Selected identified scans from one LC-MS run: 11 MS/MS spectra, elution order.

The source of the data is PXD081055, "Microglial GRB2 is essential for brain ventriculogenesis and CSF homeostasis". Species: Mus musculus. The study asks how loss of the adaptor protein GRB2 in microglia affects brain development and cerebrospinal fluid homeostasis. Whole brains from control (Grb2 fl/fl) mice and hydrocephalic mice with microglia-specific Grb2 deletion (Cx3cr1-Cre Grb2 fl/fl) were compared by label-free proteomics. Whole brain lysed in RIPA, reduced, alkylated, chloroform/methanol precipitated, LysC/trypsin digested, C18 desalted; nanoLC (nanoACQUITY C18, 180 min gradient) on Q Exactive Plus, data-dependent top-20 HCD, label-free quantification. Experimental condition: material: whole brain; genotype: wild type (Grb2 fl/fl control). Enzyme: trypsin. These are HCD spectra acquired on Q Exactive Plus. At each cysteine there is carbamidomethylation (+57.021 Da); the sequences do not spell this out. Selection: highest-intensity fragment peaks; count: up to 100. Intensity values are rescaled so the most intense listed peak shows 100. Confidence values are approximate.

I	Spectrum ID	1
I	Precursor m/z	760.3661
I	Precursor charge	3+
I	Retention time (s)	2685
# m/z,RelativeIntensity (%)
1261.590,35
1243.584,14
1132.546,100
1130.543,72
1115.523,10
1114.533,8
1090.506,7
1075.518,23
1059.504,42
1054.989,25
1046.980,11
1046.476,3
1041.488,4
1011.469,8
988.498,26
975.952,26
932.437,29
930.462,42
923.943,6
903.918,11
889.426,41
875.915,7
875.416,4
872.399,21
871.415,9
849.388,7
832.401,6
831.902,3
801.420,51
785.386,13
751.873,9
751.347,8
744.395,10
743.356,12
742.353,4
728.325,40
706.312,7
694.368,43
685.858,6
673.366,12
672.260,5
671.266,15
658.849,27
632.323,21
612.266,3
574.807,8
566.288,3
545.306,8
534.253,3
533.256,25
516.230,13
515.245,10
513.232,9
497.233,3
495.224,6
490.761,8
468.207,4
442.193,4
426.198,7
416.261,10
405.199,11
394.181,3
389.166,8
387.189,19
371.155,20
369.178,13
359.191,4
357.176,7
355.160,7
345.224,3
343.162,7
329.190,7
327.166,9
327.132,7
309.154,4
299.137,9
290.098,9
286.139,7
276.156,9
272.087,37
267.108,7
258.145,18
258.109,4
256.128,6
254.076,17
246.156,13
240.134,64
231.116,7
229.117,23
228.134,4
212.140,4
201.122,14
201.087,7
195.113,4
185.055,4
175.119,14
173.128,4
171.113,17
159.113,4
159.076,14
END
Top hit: VASASGGSCDAPAPAPFNHRPGR 0.99
Fragment ions: 175.119 y1 +R, 329.190 y3 +PG, 490.761 y8++, 574.807 y10++ +PA, 658.849 y12++ +PA, 694.368 y13++ +A, 831.902 y15++ +CD, 875.416 y16++ +S, 903.918 y17++ +G, 932.437 y18++ +G, 1011.469 y20++ +AS, 1054.989 y21++ +S, 1090.506 y22++ +A, 171.113 b2 +VA, 258.145 b3 +S, 975.952 b20++, 566.288 y10-NH3++, 685.858 y13-NH3++, 1046.476 y21-NH3++, 240.134 b3-H2O, 355.160 int DAPA, 832.401 y15++ M+1, 875.915 y16++ M+1

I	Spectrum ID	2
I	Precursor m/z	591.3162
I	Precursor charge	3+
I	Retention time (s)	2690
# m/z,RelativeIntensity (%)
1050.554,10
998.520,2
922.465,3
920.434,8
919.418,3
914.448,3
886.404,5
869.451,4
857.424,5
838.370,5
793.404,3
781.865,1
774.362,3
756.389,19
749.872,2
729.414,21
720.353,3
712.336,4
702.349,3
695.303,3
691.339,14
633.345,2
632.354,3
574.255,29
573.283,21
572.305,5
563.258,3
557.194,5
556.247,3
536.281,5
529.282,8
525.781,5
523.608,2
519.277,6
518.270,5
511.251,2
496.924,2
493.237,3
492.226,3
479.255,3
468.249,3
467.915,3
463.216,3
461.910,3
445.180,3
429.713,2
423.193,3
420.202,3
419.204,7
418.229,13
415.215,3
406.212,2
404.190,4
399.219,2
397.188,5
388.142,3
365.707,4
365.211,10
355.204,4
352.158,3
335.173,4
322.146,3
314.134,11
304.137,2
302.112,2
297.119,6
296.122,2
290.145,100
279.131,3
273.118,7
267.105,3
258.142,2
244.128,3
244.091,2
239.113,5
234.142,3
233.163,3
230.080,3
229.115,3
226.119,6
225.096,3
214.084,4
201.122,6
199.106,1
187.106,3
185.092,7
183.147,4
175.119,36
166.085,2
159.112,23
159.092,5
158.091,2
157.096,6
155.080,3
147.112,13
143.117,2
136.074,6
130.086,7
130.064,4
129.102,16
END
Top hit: SVPSHTLPSHPLTPSSK 0.99
Fragment ions: 147.112 y1 +K, 234.142 y2 +S, 418.229 y4 +PS, 519.277 y5 +T, 632.354 y6 +L, 729.414 y7 +P, 365.211 y7++, 1050.554 y10 +PSH, 525.781 y10++, 529.282 y15+++, 187.106 b2 +SV, 129.102 y1-H2O, 130.086 y1-NH3, 468.249 y9-H2O++, 159.112 a2

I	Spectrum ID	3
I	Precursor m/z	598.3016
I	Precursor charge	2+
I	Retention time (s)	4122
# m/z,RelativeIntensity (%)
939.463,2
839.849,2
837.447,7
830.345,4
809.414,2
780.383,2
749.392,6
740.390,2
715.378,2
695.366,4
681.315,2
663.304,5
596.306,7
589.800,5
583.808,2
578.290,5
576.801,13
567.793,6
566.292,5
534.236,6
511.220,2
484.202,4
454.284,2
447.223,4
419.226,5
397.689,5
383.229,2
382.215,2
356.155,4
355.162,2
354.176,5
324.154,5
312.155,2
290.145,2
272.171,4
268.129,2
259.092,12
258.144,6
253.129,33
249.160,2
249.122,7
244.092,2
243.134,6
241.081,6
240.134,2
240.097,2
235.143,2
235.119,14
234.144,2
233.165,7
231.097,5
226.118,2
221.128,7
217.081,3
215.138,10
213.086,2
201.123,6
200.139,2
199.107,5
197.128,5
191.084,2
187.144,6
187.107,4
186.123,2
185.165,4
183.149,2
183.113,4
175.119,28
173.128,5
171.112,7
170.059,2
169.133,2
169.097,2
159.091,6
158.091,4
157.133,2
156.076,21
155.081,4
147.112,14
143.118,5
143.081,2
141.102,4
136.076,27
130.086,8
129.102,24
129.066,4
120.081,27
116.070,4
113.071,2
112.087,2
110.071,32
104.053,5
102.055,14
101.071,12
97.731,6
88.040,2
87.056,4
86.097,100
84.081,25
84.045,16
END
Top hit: SGLENVELTPH 0.99
Fragment ions: 156.076 y1 +H, 253.129 y2 +P, 354.176 y3 +T, 596.306 y5 +EL, 695.366 y6 +V, 809.414 y7 +N, 258.144 b3 +SGL, 235.119 y2-H2O, 578.290 y5-H2O, 240.134 b3-H2O, 484.202 b5-NH3, 84.045 imm(E-H2O), 86.097 imm(L/I), 87.056 imm(N), 102.055 imm(E), 110.071 imm(H)

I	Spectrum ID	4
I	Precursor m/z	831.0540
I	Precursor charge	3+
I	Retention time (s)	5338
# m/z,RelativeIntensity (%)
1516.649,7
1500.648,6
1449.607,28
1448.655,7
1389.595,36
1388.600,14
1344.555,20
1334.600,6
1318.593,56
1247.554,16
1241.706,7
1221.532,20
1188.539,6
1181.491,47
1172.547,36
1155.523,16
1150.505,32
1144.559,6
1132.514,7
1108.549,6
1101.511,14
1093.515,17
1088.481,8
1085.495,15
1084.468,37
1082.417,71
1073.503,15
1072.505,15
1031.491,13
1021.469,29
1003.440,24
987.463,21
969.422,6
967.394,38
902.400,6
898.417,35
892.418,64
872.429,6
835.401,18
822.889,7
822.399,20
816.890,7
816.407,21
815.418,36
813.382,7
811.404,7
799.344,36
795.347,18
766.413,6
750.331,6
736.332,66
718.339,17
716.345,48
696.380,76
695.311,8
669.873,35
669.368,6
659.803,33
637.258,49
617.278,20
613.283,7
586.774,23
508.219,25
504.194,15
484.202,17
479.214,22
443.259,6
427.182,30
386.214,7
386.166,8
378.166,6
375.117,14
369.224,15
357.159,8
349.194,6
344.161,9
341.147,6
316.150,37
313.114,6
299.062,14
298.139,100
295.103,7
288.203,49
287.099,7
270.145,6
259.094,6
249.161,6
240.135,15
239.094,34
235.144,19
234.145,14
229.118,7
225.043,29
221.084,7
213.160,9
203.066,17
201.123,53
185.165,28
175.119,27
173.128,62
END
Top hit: CPVM[Oxidation]LVVGDNAPAEEGVVECNSK selected as M+1 0.99
Fragment ions: 234.145 y2 +SK, 508.219 y4 +CN, 637.258 y5 +E, 736.332 y6 +V, 835.401 y7 +V, 892.418 y8 +G, 1021.469 y9 +E, 1150.505 y10 +E, 1221.532 y11 +A, 1318.593 y12 +P, 659.803 y12++, 695.311 y13++ +A, 357.159 b3 +CPV, 504.194 b4 +M[Oxidation], 617.278 b5 +L, 716.345 b6 +V, 815.418 b7 +V, 872.429 b8 +G, 987.463 b9 +D, 1101.511 b10 +N, 1172.547 b11 +A, 1003.440 y9-H2O, 1132.514 y10-H2O, 1084.468 b10-NH3, 1108.549 b11-CH4SO, 1155.523 b11-NH3, 240.135 int APA, 287.099 int GDN, 298.139 int PAE, 344.161 int PVM[Oxidation], 386.166 int VGDN, 427.182 int PAEE, 484.202 int PAEEG

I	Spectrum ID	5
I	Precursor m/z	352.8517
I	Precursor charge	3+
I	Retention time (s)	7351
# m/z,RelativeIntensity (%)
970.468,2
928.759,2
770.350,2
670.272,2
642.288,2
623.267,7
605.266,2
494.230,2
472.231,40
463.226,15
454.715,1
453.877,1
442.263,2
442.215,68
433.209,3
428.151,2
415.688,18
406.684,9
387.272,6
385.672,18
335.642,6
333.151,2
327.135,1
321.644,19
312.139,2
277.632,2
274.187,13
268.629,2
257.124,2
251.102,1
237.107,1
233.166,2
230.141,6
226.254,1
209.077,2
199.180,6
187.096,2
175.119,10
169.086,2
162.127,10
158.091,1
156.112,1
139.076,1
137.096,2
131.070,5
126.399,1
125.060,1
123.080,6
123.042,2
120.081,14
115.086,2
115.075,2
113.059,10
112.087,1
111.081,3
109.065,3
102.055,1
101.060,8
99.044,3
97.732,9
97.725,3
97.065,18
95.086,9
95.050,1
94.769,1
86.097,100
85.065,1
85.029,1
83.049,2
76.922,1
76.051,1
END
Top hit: LLFEELVR plus a calcium ion in place of two protons (+37.947 Da), site not determined 0.90
Fragment ions: 175.119 y1 +R, 274.187 y2 +V, 387.272 y3 +L, 277.632 y4++ +E[Cation:Ca], 415.688 y6++ +FE, 472.231 y7++ +L, 670.272 b5, 158.091 y1-NH3, 268.629 y4-H2O++, 333.151 y5-H2O++, 406.684 y6-H2O++, 463.226 y7-H2O++, 199.180 a2, 86.097 imm(L/I), 102.055 imm(E), 112.087 imm(R-NH3), 120.081 imm(F)

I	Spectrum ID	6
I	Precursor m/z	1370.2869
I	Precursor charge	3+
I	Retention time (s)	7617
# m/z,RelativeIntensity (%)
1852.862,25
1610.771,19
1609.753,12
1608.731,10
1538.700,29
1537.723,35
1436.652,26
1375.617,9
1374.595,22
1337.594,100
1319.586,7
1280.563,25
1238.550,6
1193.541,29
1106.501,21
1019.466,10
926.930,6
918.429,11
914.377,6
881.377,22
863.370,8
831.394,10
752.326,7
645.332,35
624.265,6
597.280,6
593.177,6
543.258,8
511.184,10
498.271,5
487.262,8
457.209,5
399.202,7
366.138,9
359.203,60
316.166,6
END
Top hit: MYTDIQEPM[Oxidation]LNAAQEQFGGNPFATVGSSSTSGEGTQPSR selected as M+2 0.95
Fragment ions: 359.203 y3 +PSR, 487.262 y4 +Q, 645.332 y6 +GT, 831.394 y8 +GE, 918.429 y9 +S, 1019.466 y10 +T, 1106.501 y11 +S, 1193.541 y12 +S, 597.280 y12++, 1280.563 y13 +S, 1337.594 y14 +G, 1436.652 y15 +V, 1537.723 y16 +T, 1608.731 y17 +A, 1852.862 y19 +PF, 926.930 y19++, 511.184 b4, 624.265 b5 +I, 752.326 b6 +Q, 881.377 b7 +E, 1238.550 b10 +PM[Oxidation]L, 1319.586 y14-H2O, 863.370 b7-H2O, 316.166 int PFA, 543.258 int PM[Oxidation]LNA

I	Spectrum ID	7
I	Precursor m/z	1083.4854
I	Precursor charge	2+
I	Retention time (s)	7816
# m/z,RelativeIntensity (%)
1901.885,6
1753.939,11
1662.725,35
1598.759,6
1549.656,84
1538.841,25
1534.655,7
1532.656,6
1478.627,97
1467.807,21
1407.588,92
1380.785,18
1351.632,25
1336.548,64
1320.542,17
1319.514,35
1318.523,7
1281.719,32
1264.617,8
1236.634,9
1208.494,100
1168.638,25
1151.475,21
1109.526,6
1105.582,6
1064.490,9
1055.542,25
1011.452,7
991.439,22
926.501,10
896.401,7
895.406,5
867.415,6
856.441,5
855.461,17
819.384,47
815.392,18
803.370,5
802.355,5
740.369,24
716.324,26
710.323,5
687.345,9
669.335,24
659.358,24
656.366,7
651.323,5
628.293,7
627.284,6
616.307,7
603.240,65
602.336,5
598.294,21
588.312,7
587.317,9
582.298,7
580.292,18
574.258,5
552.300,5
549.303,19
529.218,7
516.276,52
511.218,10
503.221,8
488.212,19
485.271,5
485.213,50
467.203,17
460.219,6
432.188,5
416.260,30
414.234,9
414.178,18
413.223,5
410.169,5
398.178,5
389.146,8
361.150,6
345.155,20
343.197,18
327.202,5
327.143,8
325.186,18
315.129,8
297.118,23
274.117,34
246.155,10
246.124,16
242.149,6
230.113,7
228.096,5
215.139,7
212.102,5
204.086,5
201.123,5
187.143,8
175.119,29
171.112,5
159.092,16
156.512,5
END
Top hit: SWASALAAAQGCGDCGWGLAR selected as M+1 0.99
Fragment ions: 175.119 y1 +R, 246.155 y2 +A, 416.260 y4 +GL, 602.336 y5 +W, 659.358 y6 +G, 819.384 y7 +C, 991.439 y9 +GD, 1151.475 y10 +C, 1208.494 y11 +G, 1336.548 y12 +Q, 1407.588 y13 +A, 1478.627 y14 +A, 1549.656 y15 +A, 1662.725 y16 +L, 274.117 b2 +SW, 345.155 b3 +A, 432.188 b4 +S, 503.221 b5 +A, 616.307 b6 +L, 687.345 b7 +A, 802.355 y7-NH3, 1318.523 y12-H2O, 1319.514 y12-NH3, 327.143 b3-H2O, 414.178 b4-H2O, 485.213 b5-H2O, 598.294 b6-H2O, 669.335 b7-H2O, 740.369 b8-H2O, 246.124 a2, 588.312 a6, 171.112 int GL, 212.102 int ASA-H2O, 230.113 int ASA, 242.149 int GLA, 327.202 int ALAA, 343.197 int ASAL, 159.092 imm(W)

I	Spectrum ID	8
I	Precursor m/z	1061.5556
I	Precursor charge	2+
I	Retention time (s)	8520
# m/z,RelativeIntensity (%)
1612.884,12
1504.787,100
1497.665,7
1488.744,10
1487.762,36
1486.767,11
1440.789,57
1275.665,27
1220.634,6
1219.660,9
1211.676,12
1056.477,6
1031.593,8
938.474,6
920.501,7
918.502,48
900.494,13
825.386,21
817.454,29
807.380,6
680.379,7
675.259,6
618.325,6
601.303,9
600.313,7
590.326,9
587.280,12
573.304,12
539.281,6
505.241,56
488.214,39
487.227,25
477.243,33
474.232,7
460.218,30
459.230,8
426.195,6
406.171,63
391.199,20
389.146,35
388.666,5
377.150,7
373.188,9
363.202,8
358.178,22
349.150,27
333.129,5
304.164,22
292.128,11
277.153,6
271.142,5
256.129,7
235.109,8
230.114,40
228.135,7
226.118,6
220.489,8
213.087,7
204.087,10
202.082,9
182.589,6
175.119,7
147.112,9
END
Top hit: NSFGVIPSTPLAIHTPLM[Oxidation]PN 0.99
Fragment ions: 230.114 y2 +PN, 377.150 y3 +M[Oxidation], 587.280 y5 +PL, 825.386 y7 +HT, 938.474 y8 +I, 1219.660 y11 +PLA, 1504.787 y14 +PST, 202.082 b2 +NS, 349.150 b3 +F, 406.171 b4 +G, 505.241 b5 +V, 618.325 b6 +I, 213.087 y2-NH3, 807.380 y7-H2O, 1440.789 y14-CH4SO, 1486.767 y14-H2O, 1487.762 y14-NH3, 389.146 b4-NH3, 487.227 b5-H2O, 488.214 b5-NH3, 600.313 b6-H2O, 601.303 b6-NH3, 477.243 a5, 590.326 a6, 235.109 int SF, 292.128 int SFG, 304.164 int FGV, 358.178 int PLM[Oxidation], 391.199 int SFGV, 459.230 int TPLM[Oxidation]

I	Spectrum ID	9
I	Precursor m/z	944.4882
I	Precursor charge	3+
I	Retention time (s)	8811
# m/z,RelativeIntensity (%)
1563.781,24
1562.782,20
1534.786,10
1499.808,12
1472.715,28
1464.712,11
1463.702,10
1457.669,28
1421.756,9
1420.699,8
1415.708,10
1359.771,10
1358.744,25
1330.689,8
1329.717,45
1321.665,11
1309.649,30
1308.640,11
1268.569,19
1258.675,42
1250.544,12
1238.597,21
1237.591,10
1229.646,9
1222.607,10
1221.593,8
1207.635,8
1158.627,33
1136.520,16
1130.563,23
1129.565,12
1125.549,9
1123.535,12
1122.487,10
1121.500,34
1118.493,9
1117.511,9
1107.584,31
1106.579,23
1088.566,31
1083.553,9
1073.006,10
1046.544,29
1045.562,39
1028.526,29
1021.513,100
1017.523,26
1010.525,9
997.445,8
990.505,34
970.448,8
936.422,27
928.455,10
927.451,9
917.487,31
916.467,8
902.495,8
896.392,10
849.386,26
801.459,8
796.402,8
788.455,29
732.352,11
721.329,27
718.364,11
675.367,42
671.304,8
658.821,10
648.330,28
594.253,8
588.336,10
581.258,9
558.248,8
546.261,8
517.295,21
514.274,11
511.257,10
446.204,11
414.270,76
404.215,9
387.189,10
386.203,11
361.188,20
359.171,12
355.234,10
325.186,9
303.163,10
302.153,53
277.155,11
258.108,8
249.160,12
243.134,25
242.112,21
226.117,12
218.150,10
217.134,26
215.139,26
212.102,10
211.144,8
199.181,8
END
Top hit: LESSKPPGDVDM[Oxidation]SLSLLQEISALQEK selected as M+1 0.99
Fragment ions: 404.215 y3 +QEK, 517.295 y4 +L, 588.336 y5 +A, 675.367 y6 +S, 788.455 y7 +I, 917.487 y8 +E, 1045.562 y9 +Q, 1158.627 y10 +L, 1358.744 y12 +SL, 1046.544 y19++, 1207.635 y22++ +KPP, 243.134 b2 +LE, 1010.525 b10, 1125.549 b11 +D, 1472.715 b14 +M[Oxidation]SL, 386.203 y3-H2O, 387.189 y3-NH3, 1028.526 y9-NH3, 514.274 y9-H2O++, 671.304 b13-H2O++, 215.139 a2, 355.234 int LLQ, 581.258 int PPGDVD

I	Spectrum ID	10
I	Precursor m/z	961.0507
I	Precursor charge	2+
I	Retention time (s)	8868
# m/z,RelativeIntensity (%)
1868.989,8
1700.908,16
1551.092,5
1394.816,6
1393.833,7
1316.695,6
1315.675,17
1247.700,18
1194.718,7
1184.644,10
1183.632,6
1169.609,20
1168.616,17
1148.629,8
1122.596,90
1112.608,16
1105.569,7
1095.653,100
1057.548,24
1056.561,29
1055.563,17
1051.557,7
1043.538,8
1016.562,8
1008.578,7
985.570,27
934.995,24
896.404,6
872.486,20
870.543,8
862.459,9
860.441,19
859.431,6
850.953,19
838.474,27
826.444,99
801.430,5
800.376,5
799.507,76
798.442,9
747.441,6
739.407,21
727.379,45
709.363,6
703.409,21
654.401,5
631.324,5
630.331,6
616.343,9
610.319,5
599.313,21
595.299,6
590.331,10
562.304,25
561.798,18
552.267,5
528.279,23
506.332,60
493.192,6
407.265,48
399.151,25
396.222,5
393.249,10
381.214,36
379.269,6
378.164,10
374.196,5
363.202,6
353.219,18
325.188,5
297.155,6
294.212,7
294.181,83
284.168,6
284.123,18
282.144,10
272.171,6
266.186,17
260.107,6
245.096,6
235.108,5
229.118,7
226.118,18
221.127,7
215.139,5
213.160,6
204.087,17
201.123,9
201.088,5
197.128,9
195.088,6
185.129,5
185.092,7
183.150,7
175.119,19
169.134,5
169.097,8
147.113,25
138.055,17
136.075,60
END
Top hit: PPSVFAQVPQAPPVLVFK 0.99
Fragment ions: 147.113 y1 +K, 294.181 y2 +F, 393.249 y3 +V, 506.332 y4 +L, 799.507 y7 +PPV, 870.543 y8 +A, 1095.653 y10 +PQ, 1194.718 y11 +V, 282.144 b3 +PPS, 381.214 b4 +V, 528.279 b5 +F, 599.313 b6 +A, 727.379 b7 +Q, 826.444 b8 +V, 1051.557 b10 +PQ, 1122.596 b11 +A, 1316.695 b13 +PP, 363.202 b4-H2O, 709.363 b7-H2O, 1105.569 b11-NH3, 353.219 a4, 169.097 int AP, 169.134 int VP-CO, 185.092 int PS, 197.128 int VP, 213.160 int VL, 226.118 int PQ, 297.155 int PQA, 325.188 int QVP, 396.222 int AQVP, 407.265 int PPVL, 590.331 int PQAPPV

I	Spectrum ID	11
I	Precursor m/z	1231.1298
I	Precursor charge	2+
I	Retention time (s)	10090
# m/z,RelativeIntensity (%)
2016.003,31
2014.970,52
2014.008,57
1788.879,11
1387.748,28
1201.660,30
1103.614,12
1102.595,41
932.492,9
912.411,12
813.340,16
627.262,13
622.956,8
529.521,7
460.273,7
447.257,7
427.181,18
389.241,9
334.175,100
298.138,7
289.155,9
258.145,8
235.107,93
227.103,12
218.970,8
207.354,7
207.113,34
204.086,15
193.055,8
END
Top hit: SFVIPEAEAEWVGLTLEEALEK selected as M+1 0.90
Fragment ions: 389.241 y3 +LEK, 460.273 y4 +A, 932.492 y8, 1102.595 y10 +GL, 1201.660 y11 +V, 1387.748 y12 +W, 2014.008 y18, 235.107 b2 +SF, 334.175 b3 +V, 447.257 b4 +I, 258.145 y2-H2O, 207.113 a2, 227.103 int PE, 298.138 int PEA, 427.181 int PEAE, 627.262 int PEAEAE